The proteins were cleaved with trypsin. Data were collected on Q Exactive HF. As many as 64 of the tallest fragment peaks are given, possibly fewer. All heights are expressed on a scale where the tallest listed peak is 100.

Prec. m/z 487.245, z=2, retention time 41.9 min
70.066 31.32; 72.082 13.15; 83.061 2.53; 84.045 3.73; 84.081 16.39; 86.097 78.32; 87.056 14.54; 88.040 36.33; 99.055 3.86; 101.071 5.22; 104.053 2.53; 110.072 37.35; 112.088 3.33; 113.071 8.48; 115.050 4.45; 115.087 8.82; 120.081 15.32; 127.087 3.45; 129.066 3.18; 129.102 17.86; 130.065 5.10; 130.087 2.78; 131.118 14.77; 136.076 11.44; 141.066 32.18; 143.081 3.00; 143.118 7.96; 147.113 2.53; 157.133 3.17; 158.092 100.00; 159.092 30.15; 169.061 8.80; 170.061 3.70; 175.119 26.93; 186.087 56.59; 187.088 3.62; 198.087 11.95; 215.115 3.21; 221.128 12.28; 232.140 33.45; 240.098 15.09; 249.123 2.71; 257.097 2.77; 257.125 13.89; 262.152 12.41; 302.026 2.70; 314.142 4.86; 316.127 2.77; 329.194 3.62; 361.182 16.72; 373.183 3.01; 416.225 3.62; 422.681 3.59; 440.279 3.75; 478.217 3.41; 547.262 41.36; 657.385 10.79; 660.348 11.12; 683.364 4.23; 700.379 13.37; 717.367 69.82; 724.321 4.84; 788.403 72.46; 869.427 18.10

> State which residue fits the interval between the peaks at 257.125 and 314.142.
The separation is 57.017, consistent with glycine (G) at residue mass 57.021.

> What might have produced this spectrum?
NAAGLWEGR (prob. 99%)

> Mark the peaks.
84.045 imm E-H2O | 86.097 imm L/I | 87.056 a1 | 101.071 internal-AG-CO | 112.088 imm R-NH3 | 115.087 internal-AA-CO | 129.066 internal-AG | 143.081 internal-AA | 158.092 a2 | 159.092 imm W | 169.061 b2-NH3 | 175.119 y1 | 186.087 b2 | 215.115 y2-NH3 | 232.140 y2 | 240.098 b3-NH3 | 257.125 b3 | 314.142 b4 | 316.127 internal-WE | 361.182 y3 | 547.262 y4 | 660.348 y5 | 717.367 y6 | 788.403 y7

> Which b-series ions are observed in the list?
b2, b3 and b4.

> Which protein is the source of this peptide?
KY-like immunoglobulin-like domain-containing protein (DPMN_098173, A0A9D4LD64), residues 180 to 188; it is shared, with other genes numbering 1.